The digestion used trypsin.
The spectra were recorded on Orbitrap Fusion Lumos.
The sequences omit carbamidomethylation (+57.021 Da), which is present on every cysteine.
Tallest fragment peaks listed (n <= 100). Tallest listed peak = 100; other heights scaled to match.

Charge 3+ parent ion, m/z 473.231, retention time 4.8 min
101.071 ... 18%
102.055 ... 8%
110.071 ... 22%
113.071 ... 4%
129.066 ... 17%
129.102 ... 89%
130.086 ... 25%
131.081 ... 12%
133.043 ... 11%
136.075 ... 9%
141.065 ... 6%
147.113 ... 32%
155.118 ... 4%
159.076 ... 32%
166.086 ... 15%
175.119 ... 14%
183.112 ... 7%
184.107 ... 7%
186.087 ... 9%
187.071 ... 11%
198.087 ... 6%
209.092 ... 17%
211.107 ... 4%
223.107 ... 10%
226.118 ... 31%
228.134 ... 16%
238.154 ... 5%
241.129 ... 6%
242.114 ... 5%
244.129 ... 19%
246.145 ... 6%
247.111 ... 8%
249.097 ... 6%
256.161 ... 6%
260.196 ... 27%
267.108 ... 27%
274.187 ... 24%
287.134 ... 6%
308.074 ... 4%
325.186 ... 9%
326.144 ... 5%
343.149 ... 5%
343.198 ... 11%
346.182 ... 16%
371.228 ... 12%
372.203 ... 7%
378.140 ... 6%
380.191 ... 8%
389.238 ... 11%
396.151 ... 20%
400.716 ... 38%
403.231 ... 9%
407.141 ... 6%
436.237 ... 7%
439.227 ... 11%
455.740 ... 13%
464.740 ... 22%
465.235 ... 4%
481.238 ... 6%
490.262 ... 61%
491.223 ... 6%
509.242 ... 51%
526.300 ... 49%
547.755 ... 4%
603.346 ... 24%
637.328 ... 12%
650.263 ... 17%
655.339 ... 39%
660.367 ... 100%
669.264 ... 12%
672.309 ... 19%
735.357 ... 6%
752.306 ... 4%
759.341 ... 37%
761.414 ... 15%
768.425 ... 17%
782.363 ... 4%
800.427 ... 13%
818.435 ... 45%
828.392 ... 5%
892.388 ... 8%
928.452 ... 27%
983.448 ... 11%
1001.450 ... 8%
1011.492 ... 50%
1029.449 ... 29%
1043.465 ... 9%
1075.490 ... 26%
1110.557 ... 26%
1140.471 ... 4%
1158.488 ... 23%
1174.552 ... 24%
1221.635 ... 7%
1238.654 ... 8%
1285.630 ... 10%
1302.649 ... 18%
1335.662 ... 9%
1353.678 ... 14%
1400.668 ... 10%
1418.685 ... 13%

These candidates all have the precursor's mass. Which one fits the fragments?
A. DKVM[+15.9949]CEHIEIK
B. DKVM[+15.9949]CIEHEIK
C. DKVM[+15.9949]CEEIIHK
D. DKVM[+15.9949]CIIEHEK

Select B (DKVM[+15.9949]CIEHEIK). The matched b and y ions number 14 for A, 16 for B, 10 for C and 11 for D.

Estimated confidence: 99%
Annotation:
147.113	y1
260.196	y2
389.238	y3
526.300	y4
655.339	y5
768.425	y6
928.452	y7
1075.490	y8
1174.552	y9
1302.649	y10
244.129	b2
343.198	b3
650.263	b5
892.388	b7
1029.449	b8
1158.488	b9
129.102	y1-H2O
130.086	y1-NH3
371.228	y3-H2O
637.328	y5-H2O
1011.492	y8-CH4SO
1110.557	y9-CH4SO
1238.654	y10-CH4SO
1285.630	y10-NH3
226.118	b2-H2O
325.186	b3-H2O
828.392	b7-CH4SO
1140.471	b9-H2O
1001.450	a8
378.140	int(EHE-H2O)
380.191	int(IEH)
396.151	int(EHE)
407.141	int(VM[+15.9949]C)
102.055	imm(E)
110.071	imm(H)
133.043	imm(C(cam))